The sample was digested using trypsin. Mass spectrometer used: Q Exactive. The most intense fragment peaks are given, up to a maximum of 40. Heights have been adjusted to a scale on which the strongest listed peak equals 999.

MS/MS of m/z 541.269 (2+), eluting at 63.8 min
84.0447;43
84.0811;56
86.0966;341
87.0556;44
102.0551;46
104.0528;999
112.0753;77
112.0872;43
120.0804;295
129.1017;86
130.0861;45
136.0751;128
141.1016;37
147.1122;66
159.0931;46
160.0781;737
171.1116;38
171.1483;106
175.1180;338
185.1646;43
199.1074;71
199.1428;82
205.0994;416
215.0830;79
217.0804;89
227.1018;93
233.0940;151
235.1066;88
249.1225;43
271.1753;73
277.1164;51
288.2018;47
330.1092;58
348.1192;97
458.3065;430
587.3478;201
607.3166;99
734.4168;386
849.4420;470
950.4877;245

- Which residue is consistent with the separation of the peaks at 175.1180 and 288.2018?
  With a residue mass of 113.0841, leucine or isoleucine (L/I) matches the gap of 113.0838.

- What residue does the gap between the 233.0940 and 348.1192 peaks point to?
  Spacing 115.0252 -> aspartate (D), residue mass 115.0269.

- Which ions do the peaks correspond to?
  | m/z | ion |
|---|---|
| 175.1180 | y1 +R |
| 288.2018 | y2 +I |
| 458.3065 | y4 +GL |
| 587.3478 | y5 +E |
| 734.4168 | y6 +F |
| 849.4420 | y7 +D |
| 950.4877 | y8 +T |
| 233.0940 | b2 +MT |
| 348.1192 | b3 +D |
| 271.1753 | y2-NH3 |
| 215.0830 | b2-H2O |
| 330.1092 | b3-H2O |
| 205.0994 | a2 |
| 171.1116 | int(GL) |
| 217.0804 | int(TD) |
| 249.1225 | int(FE-CO) |
| 277.1164 | int(FE) |
| 84.0447 | E-H2O immonium |
| 86.0966 | L/I immonium |
| 102.0551 | E immonium |
| 104.0528 | M immonium |
| 112.0872 | R-NH3 immonium |
| 120.0804 | F immonium |

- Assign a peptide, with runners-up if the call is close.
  {"MTDFEGLIR": "99%"}

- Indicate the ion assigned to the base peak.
  For m/z 104.0528, the assignment is M immonium: the immonium ion of methionine.

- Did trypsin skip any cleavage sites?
  Count: 0.

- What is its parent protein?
  Nucleotidyltransferase (NITMOv2_2522, A0A0K2GDB0), residues 1 to 9.